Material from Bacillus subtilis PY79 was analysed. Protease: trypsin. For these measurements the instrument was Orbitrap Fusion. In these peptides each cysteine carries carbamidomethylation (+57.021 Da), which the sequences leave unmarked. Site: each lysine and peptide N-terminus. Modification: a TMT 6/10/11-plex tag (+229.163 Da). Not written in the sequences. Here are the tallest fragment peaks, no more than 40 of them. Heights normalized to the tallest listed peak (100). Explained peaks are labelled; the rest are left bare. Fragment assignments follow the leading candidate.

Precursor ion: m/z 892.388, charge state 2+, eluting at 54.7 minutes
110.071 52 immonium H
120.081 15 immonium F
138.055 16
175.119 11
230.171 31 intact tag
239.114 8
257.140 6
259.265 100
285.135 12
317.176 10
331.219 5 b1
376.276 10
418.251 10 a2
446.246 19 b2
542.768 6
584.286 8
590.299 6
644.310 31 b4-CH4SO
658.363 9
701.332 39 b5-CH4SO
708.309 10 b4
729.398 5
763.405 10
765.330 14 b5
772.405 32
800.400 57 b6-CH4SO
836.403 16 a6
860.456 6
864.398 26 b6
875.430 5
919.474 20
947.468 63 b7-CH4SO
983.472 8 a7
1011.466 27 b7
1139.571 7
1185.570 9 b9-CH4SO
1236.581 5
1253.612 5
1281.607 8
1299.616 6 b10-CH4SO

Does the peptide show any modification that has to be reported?
Yes, this peptide carries oxidation on M3.

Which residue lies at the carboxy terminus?
Glutamate, i.e. E.

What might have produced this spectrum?
TDM[+15.9949]DGVFHTNWSE
ID confidence: probable
Close rivals: none close